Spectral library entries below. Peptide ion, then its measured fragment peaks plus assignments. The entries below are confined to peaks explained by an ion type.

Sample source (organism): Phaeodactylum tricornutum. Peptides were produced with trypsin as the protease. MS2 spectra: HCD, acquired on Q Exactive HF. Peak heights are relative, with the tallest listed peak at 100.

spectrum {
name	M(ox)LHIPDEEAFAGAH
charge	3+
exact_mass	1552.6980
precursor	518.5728
质荷比,相对强度,归属
102.055,33,immonium E
110.072,64,immonium H
120.081,100,immonium F
156.077,100,y1
227.113,10,y2
284.135,13,y3
334.188,12,b3-CH4SO
355.171,37,y4
398.187,44,b3
483.273,16,a4
502.238,10,y5
511.270,31,b4
}
Chance of being right: 99%

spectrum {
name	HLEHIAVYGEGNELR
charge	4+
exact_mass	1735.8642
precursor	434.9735
质荷比,相对强度,归属
102.055,60,immonium E
110.072,25,immonium H
136.076,100,immonium Y
158.092,14,y1-NH3
173.091,10,b4 3+
175.119,77,y1
251.151,14,b2
259.130,14,b4 2+
288.203,57,y2
315.672,43,b5 2+
351.191,86,b6 2+
399.232,18,y3-H2O
400.723,22,b7 2+
417.249,25,y3
517.251,69,b4
531.288,11,y4
571.286,18,y5-NH3
588.309,27,y5
630.333,12,b5
800.440,13,b7
}
Chance of being right: 99%

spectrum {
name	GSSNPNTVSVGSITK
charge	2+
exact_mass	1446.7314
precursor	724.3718
质荷比,相对强度,归属
129.102,74,y1-H2O
130.086,25,y1-NH3
145.060,20,b2
147.112,88,y1
214.082,31,b3-H2O
248.159,88,y2
302.172,22,internal SIT
313.151,57,internal PNT
328.124,29,b4-H2O
412.217,20,internal PNTV
505.296,90,y5
604.369,19,y6
691.392,100,y7
790.466,30,y8
891.515,22,y9
1102.598,68,y11
}
Chance of being right: 99%